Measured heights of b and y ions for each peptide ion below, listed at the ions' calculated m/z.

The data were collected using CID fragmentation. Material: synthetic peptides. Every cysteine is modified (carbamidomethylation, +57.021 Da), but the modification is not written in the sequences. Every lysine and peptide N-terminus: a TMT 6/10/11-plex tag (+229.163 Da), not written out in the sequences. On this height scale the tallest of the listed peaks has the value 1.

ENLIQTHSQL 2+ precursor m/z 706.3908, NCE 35
260.160[0.020] (y2)
347.193[0.030] (y3)
359.213[0.030] (b1)
473.256[0.020] (b2)
484.251[0.130] (y4)
533.298[0.300] (b7++)
576.814[0.440] (b8++)
585.299[0.270] (y5)
586.340[0.190] (b3)
640.843[1.000] (b9++)
699.424[0.210] (b4)
713.358[0.010] (y6)
826.442[0.040] (y7)
827.482[0.340] (b5)
928.530[0.290] (b6)
1053.569[0.020] (y9)
1065.589[0.150] (b7)
1152.621[0.060] (b8)

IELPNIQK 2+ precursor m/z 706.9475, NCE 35
343.254[0.140] (b1)
376.276[0.120] (y1)
414.761[0.010] (y5++)
471.303[0.050] (y6++)
472.297[0.660] (b2)
504.334[0.140] (y2)
585.381[0.540] (b3)
617.418[0.060] (y3)
682.434[0.020] (b4)
731.461[0.040] (y4)
796.477[0.080] (b5)
828.514[1.000] (y5)
909.561[0.080] (b6)
941.598[0.270] (y6)
1037.619[0.090] (b7)
1070.641[0.250] (y7)

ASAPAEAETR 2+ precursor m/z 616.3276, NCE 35
175.119[0.020] (y1)
276.167[0.800] (y2)
301.207[0.170] (b1)
387.193[0.010] (y7++)
388.239[0.230] (b2)
405.209[0.010] (y3)
459.276[0.460] (b3)
476.246[0.550] (y4)
556.329[0.020] (b4)
605.289[0.010] (y5)
627.366[0.130] (b5)
676.326[0.010] (y6)
756.409[0.730] (b6)
773.379[0.440] (y7)
827.446[0.220] (b7)
844.416[0.130] (y8)
931.448[0.340] (y9)
956.489[1.000] (b8)
1057.536[0.120] (b9)

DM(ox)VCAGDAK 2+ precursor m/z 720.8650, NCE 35
345.197[0.070] (b1)
376.276[0.090] (y1)
447.313[1.000] (y2)
492.233[0.070] (b2)
562.340[0.050] (y3)
591.301[0.040] (b3)
619.361[0.060] (y4)
690.398[0.190] (y5)
751.332[0.060] (b4)
822.369[0.040] (b5)
850.429[0.110] (y6)
879.390[0.020] (b6)
949.497[0.070] (y7)
994.417[0.640] (b7)
1065.454[0.060] (b8)
1096.533[0.070] (y8)

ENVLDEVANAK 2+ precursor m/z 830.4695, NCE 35
359.213[0.120] (b1)
376.276[0.300] (y1)
447.313[0.130] (y2)
473.256[0.200] (b2)
544.811[0.200] (y8++)
561.356[0.210] (y3)
572.324[0.280] (b3)
632.393[0.350] (y4)
685.408[0.230] (b4)
731.461[0.230] (y5)
800.435[1.000] (b5)
860.504[0.660] (y6)
929.478[0.320] (b6)
975.531[0.260] (y7)
1028.546[0.260] (b7)
1088.615[0.320] (y8)
1099.583[0.190] (b8)
1187.683[0.090] (y9)
1213.626[0.090] (b9)
1284.663[0.180] (b10)
1301.726[0.140] (y10)

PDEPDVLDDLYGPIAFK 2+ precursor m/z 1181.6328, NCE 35
376.276[0.130] (y1)
442.250[0.590] (b2)
523.344[0.220] (y2)
571.292[0.410] (b3)
594.381[0.260] (y3)
707.465[0.020] (y4)
783.372[0.730] (b5)
804.518[0.290] (y5)
847.964[0.010] (y13++)
861.540[0.660] (y6)
882.441[0.230] (b6)
896.490[0.010] (y14++)
961.011[0.020] (y15++)
995.525[0.200] (b7)
1018.525[0.010] (y16++)
1024.603[0.260] (y7)
1110.552[0.860] (b8)
1137.687[1.000] (y8)
1225.579[0.970] (b9)
1252.714[0.770] (y9)
1338.663[0.260] (b10)
1367.741[0.190] (y10)
1480.825[0.240] (y11)
1501.726[0.520] (b11)
1558.747[0.320] (b12)
1579.893[0.650] (y12)
1655.800[0.030] (b13)
1694.920[0.060] (y13)
1768.884[0.240] (b14)
1791.973[0.610] (y14)
1839.921[0.190] (b15)
1921.016[0.380] (y15)
1986.990[0.180] (b16)

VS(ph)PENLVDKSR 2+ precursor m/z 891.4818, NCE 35
329.239[0.070] (b1)
496.237[0.110] (b2)
530.819[0.020] (y7++)
619.409[0.660] (y3)
643.867[0.060] (y9++)
722.332[0.100] (b4)
727.366[0.120] (y10++)
734.436[0.070] (y4)
804.426[0.040] (b10++)
833.504[1.000] (y5)
836.375[0.070] (b5)
946.588[0.060] (y6)
949.459[0.030] (b6)
1048.528[0.030] (b7)
1060.631[0.170] (y7)
1163.555[0.330] (b8)
1286.727[0.450] (y9)
1453.725[0.020] (y10)

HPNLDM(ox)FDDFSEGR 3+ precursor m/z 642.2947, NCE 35
232.140[0.114] (y2)
289.666[0.286] (b3++)
346.208[0.171] (b4++)
361.183[0.057] (y3)
367.229[0.571] (b1)
403.722[0.771] (b5++)
448.215[0.286] (y4)
477.239[1.000] (b6++)
486.707[0.029] (y8++)
550.773[0.143] (b7++)
560.224[0.171] (y9++)
578.325[0.171] (b3)
595.283[0.400] (y5)
608.287[0.486] (b8++)
617.738[0.086] (y10++)
665.800[0.457] (b9++)
674.280[0.057] (y11++)
691.409[0.171] (b4)
710.310[0.486] (y6)
731.301[0.029] (y12++)
739.335[0.171] (b10++)
779.828[0.743] (y13++)
782.851[0.086] (b11++)
806.436[0.257] (b5)
825.337[0.686] (y7)
847.372[0.143] (b12++)
875.883[0.114] (b13++)
953.471[0.057] (b6)
972.406[0.457] (y8)
1119.441[0.143] (y9)
1234.468[0.086] (y10)